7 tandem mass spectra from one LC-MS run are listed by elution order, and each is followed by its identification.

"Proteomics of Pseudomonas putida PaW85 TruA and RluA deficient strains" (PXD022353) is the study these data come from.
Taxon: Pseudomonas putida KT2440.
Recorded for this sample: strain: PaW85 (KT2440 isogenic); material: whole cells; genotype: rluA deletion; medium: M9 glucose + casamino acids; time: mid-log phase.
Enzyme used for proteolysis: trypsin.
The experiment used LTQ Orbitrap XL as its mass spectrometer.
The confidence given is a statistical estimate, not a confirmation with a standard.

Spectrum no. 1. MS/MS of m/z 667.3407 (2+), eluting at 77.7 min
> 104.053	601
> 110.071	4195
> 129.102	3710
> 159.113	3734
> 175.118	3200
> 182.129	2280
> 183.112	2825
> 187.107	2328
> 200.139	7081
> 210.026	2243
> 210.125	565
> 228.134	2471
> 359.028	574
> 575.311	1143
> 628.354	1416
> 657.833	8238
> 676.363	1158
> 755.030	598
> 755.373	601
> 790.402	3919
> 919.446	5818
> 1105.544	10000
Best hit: QVSVENTSALER isolated at M+1
P(correct): 0.99
PTMs: none
Protein's organism: Pseudomonas putida
Peak labels: 1105.54: y10 | 657.83: precursor-H2O++ | 200.14: a2 | 919.45: y8 | 790.40: y7 | 159.11: VS-CO internal | 175.12: y1 | 228.13: b2 | 187.11: VS internal | 676.36: y6 | 575.31: y5 | 210.13: b2-H2O

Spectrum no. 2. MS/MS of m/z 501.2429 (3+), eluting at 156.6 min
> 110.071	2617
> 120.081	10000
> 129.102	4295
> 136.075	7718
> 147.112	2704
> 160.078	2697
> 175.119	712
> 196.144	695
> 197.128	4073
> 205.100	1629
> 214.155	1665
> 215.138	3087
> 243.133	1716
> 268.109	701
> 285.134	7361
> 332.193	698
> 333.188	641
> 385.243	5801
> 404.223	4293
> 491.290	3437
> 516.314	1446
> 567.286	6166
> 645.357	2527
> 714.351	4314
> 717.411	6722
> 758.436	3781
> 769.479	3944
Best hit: ELVADC[Carbamidomethyl]VFYATGR isolated at M+1
P(correct): 0.99
PTMs: carbamidomethylation on C6
Protein's organism: Pseudomonas putida
Peak labels: 120.08: imm(F) | 136.08: imm(Y) | 567.29: y5 | 714.35: y6 | 404.22: y4 | 215.14: a2 | 243.13: b2 | 175.12: y1 | 333.19: y3

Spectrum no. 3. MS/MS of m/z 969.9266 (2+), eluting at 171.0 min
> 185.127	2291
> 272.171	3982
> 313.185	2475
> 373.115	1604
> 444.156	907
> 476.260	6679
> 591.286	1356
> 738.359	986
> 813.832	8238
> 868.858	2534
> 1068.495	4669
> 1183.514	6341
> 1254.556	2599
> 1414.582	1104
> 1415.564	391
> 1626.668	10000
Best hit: IAQPDC[Carbamidomethyl]AN[Deamidated]GC[Carbamidomethyl]LFDGFPR
P(correct): 0.99
PTMs: carbamidomethylation on C6, deamidation on N8 and carbamidomethylation on C10
Mass error: -0.7 ppm
Protein's organism: Pseudomonas putida
Peak labels: 1626.67: y14 | 813.83: y14++ | 476.26: y4 | 1183.51: y10 | 1068.50: y9 | 272.17: y2 | 1254.56: y11 | 868.86: y15-H2O++ | 313.19: b3 | 185.13: b2 | 373.12: PDC[Carbamidomethyl] internal | 591.29: y5 | 1414.58: y12 | 738.36: y6 | 444.16: PDC[Carbamidomethyl]A internal

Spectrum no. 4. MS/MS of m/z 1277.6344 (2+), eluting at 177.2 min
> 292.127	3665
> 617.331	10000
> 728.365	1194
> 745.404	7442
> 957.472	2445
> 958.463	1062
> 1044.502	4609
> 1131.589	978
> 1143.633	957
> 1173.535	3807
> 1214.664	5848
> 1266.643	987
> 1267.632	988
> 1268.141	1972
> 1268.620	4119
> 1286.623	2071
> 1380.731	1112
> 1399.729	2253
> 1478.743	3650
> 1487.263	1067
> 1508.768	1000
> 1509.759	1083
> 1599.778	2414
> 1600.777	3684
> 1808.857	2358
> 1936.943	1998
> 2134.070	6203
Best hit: YQLGSEFKAELIESPDQPEMLK isolated at M+2
P(correct): 0.90
PTMs: none
Protein's organism: Pseudomonas putida
Peak labels: 617.33: y5 | 745.40: y6 | 1044.50: y9 | 1268.62: y11-H2O | 1173.54: y10 | 1600.78: y14 13C | 292.13: b2 | 957.47: y8 | 1599.78: y14 | 1399.73: y12 | 1286.62: y11 | 1268.14: precursor-NH3++ | 728.37: y6-NH3 | 1508.77: b13 | 1267.63: precursor-H2O++ | 1266.64: b11

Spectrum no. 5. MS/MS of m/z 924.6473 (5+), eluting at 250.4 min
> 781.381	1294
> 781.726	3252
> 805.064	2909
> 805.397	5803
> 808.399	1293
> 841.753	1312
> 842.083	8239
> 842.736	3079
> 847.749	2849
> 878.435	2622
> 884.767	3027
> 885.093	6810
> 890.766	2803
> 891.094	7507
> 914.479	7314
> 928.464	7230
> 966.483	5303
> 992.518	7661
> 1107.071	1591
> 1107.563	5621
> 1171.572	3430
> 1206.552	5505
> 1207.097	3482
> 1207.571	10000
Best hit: KDPPFDMEFVYSTYLLEQAENDGVLVVNRPQSLRDC[Carbamidomethyl]NEK isolated at M+3
P(correct): 0.85
PTMs: carbamidomethylation on C36
Protein's organism: Pseudomonas putida
Peak labels: 992.52: y17++ | 891.09: y23+++ 13C | 914.48: y15++ | 928.46: y24+++ | 805.40: y21+++ 13C | 1206.55: b10 | 1207.10: y21++ | 1171.57: y20++ | 805.06: y21+++ | 847.75: y22+++ | 890.77: y23+++ | 1107.07: y19++ | 781.38: y20+++ | 808.40: y13++

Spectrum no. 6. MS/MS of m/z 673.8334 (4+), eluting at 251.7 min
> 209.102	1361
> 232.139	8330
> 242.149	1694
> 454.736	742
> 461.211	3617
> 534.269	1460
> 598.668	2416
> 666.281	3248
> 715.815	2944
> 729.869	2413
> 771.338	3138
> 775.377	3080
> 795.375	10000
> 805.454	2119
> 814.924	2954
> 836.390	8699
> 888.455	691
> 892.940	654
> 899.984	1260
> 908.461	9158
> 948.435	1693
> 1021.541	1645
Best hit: AHPEVFNLLLQVMDHGTLTDNN[Deamidated]GR
P(correct): 0.90
PTMs: deamidation on N22
Mass error: -1.1 ppm
Protein's organism: Pseudomonas putida
Peak labels: 795.38: b7 | 908.46: b8 | 836.39: y15++ | 232.14: y2 | 461.21: y4 | 666.28: y12++ | 771.34: y14-NH3++ | 715.82: y13++ | 242.15: LQ internal | 948.44: y9 | 1021.54: b9 | 534.27: b5 | 209.10: b2 | 454.74: b8++ | 892.94: y16++

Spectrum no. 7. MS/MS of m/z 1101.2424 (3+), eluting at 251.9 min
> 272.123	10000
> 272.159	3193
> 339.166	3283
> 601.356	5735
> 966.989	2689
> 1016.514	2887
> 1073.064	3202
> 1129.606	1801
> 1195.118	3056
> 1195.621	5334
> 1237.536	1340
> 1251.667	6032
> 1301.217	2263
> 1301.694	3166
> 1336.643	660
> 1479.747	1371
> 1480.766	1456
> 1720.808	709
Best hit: SLAANDQVLMLLVADQGC[Carbamidomethyl]RPLADISVQAFGK isolated at M+1
P(correct): 0.90
PTMs: carbamidomethylation on C18
Protein's organism: Pseudomonas putida
Peak labels: 1251.67: y23++ | 1195.62: y22++ 13C | 1073.06: y20++ | 272.16: b3 | 1195.12: y22++ | 1016.51: y19++ | 966.99: y18++ | 1301.22: y24++ | 1129.61: y21++ | 1479.75: y27++